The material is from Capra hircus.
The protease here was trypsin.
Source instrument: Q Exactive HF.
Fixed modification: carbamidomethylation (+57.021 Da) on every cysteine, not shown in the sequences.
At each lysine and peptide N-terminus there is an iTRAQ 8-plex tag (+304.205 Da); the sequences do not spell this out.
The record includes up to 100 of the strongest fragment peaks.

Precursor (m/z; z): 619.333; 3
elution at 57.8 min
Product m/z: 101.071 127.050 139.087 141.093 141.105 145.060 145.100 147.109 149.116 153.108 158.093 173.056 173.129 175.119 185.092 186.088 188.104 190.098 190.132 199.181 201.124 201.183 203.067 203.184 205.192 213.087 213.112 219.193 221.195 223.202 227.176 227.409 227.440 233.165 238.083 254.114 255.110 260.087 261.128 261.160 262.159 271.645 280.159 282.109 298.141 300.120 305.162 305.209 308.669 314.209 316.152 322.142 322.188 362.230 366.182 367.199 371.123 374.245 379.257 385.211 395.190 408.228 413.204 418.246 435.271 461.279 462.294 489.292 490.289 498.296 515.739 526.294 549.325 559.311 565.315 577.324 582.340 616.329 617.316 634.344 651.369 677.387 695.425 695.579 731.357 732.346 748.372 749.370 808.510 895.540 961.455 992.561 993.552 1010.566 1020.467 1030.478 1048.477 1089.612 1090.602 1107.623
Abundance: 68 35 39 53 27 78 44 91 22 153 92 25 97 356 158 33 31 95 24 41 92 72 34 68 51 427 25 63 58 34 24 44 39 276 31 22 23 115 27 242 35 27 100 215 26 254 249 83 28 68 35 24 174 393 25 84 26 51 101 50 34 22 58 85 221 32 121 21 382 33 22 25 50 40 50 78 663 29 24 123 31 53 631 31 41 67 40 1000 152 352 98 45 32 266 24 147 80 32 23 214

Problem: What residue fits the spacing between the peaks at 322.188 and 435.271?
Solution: The gap is 113.083, which matches leucine or isoleucine (L/I), residue mass 113.084.

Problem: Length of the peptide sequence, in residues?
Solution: It has 14 residues.

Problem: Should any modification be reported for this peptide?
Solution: No, none.

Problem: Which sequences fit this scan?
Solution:
1. GQSGDPDSLLFLFR - firm, 99%

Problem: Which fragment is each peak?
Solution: 749.370 = b5 | 582.340 = y4 | 695.425 = y5 | 213.087 = internal DP | 362.230 = b1 | 490.289 = b2 | 175.119 = y1 | 895.540 = y7 | 233.165 = internal LF-CO | 1010.566 = y8 | 300.120 = internal PDS | 305.162 = y2-NH3 | 261.160 = internal LF | 435.271 = y3 | 282.109 = internal PDS-H2O | 1107.623 = y9 | 322.188 = y2 | 185.092 = internal DP-CO | 808.510 = y6 | 1030.478 = b8-H2O | 634.344 = b4 | 462.294 = a2 | 260.087 = internal SGD | 961.455 = b7 | 173.129 = internal SL-CO | 158.093 = y1-NH3 | 201.124 = internal SL | 418.246 = y3-NH3 | 1048.477 = b8 | 145.060 = internal SG | 577.324 = b3 | 314.209 = internal SLL | 101.071 = immonium Q | 732.346 = b5-NH3 | 413.204 = internal PDSL | 374.245 = internal LLF | 565.315 = y4-NH3 | 549.325 = a3 | 992.561 = y8-H2O | 199.181 = internal LL-CO | 731.357 = b5-H2O | 559.311 = b3-H2O | 316.152 = internal DSL | 127.050 = internal SG-H2O | 203.067 = internal DS | 1089.612 = y9-H2O | 461.279 = internal SLLF | 993.552 = y8-NH3 | 616.329 = b4-H2O | 298.141 = internal DSL-H2O | 173.056 = internal GD | 617.316 = b4-NH3 | 227.176 = internal LL | 1090.602 = y9-NH3 | 408.228 = internal FLF

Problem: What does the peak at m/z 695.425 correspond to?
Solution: The peak at m/z 695.425 comes from y5, that is, the last 5 residues (LFLFR), charge 1+.

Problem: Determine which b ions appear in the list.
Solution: b1, b2, b3, b4, b5, b7 and b8.

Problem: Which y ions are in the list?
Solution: y1, y2, y3, y4, y5, y6, y7, y8 and y9.